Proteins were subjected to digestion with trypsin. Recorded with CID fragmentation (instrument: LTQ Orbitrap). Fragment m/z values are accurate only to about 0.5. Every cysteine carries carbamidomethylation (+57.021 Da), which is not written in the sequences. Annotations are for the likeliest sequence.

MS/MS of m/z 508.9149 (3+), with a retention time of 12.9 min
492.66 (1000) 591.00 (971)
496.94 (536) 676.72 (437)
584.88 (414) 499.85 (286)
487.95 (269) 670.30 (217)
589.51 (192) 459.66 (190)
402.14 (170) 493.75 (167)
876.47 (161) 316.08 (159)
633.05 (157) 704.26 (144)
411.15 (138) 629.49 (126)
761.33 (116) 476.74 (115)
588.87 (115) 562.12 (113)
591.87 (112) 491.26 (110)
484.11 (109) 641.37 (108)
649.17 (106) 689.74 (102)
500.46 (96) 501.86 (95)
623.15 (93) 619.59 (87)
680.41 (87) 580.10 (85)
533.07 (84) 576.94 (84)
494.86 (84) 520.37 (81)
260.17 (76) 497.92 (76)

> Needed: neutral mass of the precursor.
1523.723 Da, the result of (m/z minus 1.00728) times 3.

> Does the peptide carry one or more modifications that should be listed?
Yes, modified as follows: oxidation on M7.

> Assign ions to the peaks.
260.17 → y2 +LK
704.26 → y6
761.33 → y7 +G
876.47 → y8 +D
591.00 → y11^2 +SAM[Oxidation]
619.59 → y12^2 +G
670.30 → y13^2 +T
649.17 → b7
411.15 → b9^2 +DG
633.05 → b13^2
689.74 → b14^2 +L
402.14 → b9-H2O^2
459.66 → b10-H2O^2
316.08 → b7-H2O^2 or a4
484.11 → b6-H2O or y14-H2O^3

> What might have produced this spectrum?
GKTGSAM[Oxidation]DGDTVELK (firm, 99%)

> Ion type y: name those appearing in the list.
y2, y6, y7, y8, y11, y12 and y13.

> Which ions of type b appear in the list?
b7, b9, b13 and b14.